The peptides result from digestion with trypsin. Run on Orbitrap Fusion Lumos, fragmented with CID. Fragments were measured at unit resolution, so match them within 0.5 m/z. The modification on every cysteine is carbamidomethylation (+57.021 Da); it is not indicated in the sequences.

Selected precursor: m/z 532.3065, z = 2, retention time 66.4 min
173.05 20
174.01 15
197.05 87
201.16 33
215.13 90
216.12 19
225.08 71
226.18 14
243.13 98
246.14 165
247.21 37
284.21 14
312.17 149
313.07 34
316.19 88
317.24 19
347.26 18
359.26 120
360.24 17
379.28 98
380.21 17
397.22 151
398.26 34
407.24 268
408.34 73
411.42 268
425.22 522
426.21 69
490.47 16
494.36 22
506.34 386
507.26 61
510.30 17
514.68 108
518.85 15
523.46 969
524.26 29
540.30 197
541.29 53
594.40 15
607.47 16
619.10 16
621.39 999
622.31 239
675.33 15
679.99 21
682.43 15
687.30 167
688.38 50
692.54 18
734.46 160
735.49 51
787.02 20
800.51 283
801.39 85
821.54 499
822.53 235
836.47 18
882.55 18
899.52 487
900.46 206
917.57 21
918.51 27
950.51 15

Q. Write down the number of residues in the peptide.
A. A total of 9 residues.

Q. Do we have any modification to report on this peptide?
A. The answer is no.

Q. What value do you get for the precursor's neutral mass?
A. Taking the proton mass 1.00728 off the m/z and then multiplying by 2 gives 1062.598 Da.

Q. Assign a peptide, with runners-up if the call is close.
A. EISLDFLVK
Match probability: 0.99

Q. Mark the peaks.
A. 215.13: a2; 225.08: b2-H2O; 243.13: b2; 246.14: y2; 312.17: b3-H2O; 359.26: y3; 360.24: y3 M+1; 411.42: y7++; 425.22: b4-H2O; 426.21: b4-H2O M+1; 506.34: y4; 507.26: y4 M+1; 523.46: precursor-H2O++; 540.30: b5-H2O; 621.39: y5; 622.31: y5 M+1; 687.30: b6-H2O; 688.38: b6-H2O M+1; 734.46: y6; 735.49: y6 M+1; 800.51: b7-H2O; 801.39: b7-H2O M+1; 821.54: y7; 822.53: y7 M+1; 899.52: b8-H2O; 900.46: b8-H2O M+1

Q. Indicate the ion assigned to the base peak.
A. The ion observed at m/z 621.39 is y5. It represents the last 5 residues (DFLVK), charge 1+.

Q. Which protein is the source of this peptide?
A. Transcription termination/antitermination protein NusA (nusA, U1F928), residues 16 to 24.

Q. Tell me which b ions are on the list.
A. b2.